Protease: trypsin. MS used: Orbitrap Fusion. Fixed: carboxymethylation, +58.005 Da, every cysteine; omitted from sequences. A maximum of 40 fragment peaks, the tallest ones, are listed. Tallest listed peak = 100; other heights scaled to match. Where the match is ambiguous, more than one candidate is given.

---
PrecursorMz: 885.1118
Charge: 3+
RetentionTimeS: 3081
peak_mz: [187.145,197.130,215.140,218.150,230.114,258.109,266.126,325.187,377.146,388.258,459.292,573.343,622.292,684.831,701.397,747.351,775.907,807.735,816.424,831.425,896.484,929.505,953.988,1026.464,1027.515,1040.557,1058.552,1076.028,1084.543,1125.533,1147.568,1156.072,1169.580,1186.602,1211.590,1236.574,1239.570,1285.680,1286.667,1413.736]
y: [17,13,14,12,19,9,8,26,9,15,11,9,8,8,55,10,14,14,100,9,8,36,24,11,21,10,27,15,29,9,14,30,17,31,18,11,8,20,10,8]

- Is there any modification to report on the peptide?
  Yes, it bears methylation on E4.

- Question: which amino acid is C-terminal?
  It is lysine (K).

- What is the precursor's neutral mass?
  A neutral mass of 2652.314 Da follows from (m/z − 1.00728) × 3.

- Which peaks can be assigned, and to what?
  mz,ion
218.15,y2 +AK
388.26,y4 +GL
459.29,y5 +A
573.34,y6 +N
701.40,y8 +GA
816.42,y9 +D
929.51,y10 +L
1058.55,y11 +E
1186.60,y12 +Q
1285.68,y13 +V
1413.74,y14 +Q
775.91,y15^2+ +H
896.48,y17^2+ +LQ
953.99,y18^2+ +D
1027.52,y19^2+ +F
1084.54,y20^2+ +N
1156.07,y21^2+ +E[Methyl]
215.14,b2 +LT
684.83,b11^2+
1169.58,y12-NH3
831.43,y16-NH3^2+
1076.03,y20-NH3^2+
1147.57,y21-NH3^2+
1211.59,y22-NH3^2+
197.13,b2-H2O
325.19,b3-H2O
187.15,a2
230.11,internal TQ
258.11,internal E[Methyl]N
266.13,internal QH
377.15,internal NFD

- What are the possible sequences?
  * LTQE[Methyl]NFDLQHQVQELDGANAGLAK (0.90)

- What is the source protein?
  Paramyosin (MEDL_24660, A0A8S3RM96), residues 206 to 229.

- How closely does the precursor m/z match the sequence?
  Expected m/z 885.1121; deviation -0.3 ppm.

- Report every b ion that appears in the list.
  b2 and b11.

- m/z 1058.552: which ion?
  m/z 1058.552 is y11: the last 11 residues (ELDGANAGLAK), charge 1+.